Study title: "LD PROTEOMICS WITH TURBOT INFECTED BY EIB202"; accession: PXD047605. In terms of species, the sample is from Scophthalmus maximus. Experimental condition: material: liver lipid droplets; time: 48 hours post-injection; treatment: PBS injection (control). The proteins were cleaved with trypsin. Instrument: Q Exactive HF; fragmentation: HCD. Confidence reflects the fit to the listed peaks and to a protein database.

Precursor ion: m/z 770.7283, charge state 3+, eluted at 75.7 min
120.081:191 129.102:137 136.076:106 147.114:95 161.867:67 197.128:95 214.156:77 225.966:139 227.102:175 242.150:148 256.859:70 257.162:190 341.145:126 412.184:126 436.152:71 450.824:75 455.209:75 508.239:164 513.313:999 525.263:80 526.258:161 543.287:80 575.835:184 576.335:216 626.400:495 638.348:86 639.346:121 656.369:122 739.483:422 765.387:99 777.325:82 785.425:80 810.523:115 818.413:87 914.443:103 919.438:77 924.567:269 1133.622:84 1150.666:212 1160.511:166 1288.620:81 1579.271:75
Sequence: QLETALEEMDPENALLPAGLR (99%)
Elemental formula: C99H164N26O35S
Precursor error: +2.5 ppm
Matched intensity: 73%
Backbone bonds with an ion: 10 of 20
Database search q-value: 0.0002
Order not shown by the fragments: Q1-L2, E3-A5, M9-D10, P11-E12, P17-R21
Marked peaks: 214.16 = a2, 227.10 = int PE, 242.15 = b2, 257.16 = y5^2, 341.15 = int PEN, 412.18 = int PENA, 455.21 = b4-NH3, 513.31 = y5, 525.26 = b5-H2O, 526.26 = b5-NH3, 543.29 = b5, 575.84 = y11^2, 576.34 = y11^2+i, 626.40 = y6, 638.35 = b6-H2O, 639.35 = b6-NH3, 656.37 = b6, 739.48 = y7, 810.52 = y8, 914.44 = b8, 924.57 = y9, 1133.62 = y11-NH3, 1150.67 = y11, 1160.51 = b10